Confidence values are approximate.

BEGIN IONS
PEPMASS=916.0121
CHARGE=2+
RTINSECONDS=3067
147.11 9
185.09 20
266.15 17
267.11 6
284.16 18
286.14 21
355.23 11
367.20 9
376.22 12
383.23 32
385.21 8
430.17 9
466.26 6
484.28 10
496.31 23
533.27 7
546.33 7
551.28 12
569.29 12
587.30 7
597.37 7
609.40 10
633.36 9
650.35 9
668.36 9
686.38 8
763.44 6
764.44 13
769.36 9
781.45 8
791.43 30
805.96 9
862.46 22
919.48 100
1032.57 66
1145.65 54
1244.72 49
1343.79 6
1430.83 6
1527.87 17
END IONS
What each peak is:
m/z 147.11: y1 +K
m/z 376.22: y4 +SAA
m/z 546.33: y6 +GL
m/z 633.36: y7 +S
m/z 791.43: y9 +GT
m/z 862.46: y10 +A
m/z 919.48: y11 +G
m/z 1032.57: y12 +I
m/z 1145.65: y13 +I
m/z 1244.72: y14 +V
m/z 1343.79: y15 +V
m/z 1430.83: y16 +S
m/z 1527.87: y17 +P
m/z 764.44: y17^2+
m/z 587.30: b6
m/z 686.38: b7 +V
m/z 805.96: y18-H2O^2+
m/z 185.09: b2-H2O
m/z 286.14: b3-H2O
m/z 569.29: b6-H2O
m/z 668.36: b7-H2O
m/z 781.45: b8-H2O
m/z 266.15: int PSV-H2O
m/z 284.16: int PSV
m/z 355.23: int IIGA
m/z 383.23: int PSVV
m/z 385.21: int TPSV
m/z 496.31: int PSVVI
m/z 609.40: int PSVVII
Potential peptides:
- TTTPSVVIIGAGTSGLSAAK, near certain, 99%
Monoisotopic mass: 1830.0098 Da | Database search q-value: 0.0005 | Protein match: Amine oxidase (PSYICH_LOCUS12640, A0A9P0GFJ3) | Protein's organism: Psylliodes chrysocephalus | Measured neutral mass: 1830.010 Da | Order not shown by the fragments: G12-T13, G15-L16, S17-A19

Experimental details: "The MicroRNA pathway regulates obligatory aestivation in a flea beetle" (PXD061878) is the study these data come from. Species: Psylliodes chrysocephalus. Conditions of this sample: material: whole body, adult females (pool of 4). The peptides result from digestion with trypsin. The fragmentation method was HCD, and the measurements were made on Q Exactive.